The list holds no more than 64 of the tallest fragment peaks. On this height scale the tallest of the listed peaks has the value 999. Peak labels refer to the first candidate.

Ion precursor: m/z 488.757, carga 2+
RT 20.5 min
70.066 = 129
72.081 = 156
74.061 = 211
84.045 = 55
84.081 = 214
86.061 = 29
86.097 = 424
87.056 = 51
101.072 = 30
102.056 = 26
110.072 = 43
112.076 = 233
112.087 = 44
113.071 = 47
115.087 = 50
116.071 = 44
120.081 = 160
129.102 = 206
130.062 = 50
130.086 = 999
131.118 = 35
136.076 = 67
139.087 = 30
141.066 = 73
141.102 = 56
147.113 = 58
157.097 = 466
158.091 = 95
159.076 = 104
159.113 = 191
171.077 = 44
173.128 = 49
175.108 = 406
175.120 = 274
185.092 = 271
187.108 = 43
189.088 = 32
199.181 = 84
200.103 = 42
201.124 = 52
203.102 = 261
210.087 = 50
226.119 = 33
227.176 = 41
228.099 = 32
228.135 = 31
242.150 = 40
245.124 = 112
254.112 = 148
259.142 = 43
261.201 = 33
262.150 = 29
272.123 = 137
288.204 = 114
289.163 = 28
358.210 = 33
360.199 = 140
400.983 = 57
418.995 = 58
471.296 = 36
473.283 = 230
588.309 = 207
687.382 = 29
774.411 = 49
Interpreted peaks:
mz,ion
72.081,Imm-V
74.061,a1
86.097,Imm-L/I
87.056,Imm-N
112.087,Imm-R-17
158.091,y1-17
175.108,a2
175.120,y1
185.092,b2-18
203.102,b2
272.123,b3-18
289.163,y2
360.199,y3
473.283,y4
588.309,y5
687.382,y6
774.411,y7
Plausible peptides: {"TTSVDLANR": "very strong, 99%"}
Mods: none
Molecular formula: C39H69N13O16
Monoisotopic mass: 975.4985 Da
Matched intensity: 39%
Protein match: S-adenosylmethionine-dependent methyltransferase family protein (BG04_2239, A0A0B6AP18)
Residues: 247-255
Organism: Priestia megaterium
Neutral mass: 975.499 Da
Stretches of unproven order: none

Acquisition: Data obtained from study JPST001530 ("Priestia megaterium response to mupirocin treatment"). The sample under study is from Priestia megaterium NBRC 15308 = ATCC 14581. Sample conditions: strain: NBRC 15308 (ATCC 14581). Protease used: trypsin. Spectrometer: Q Exactive.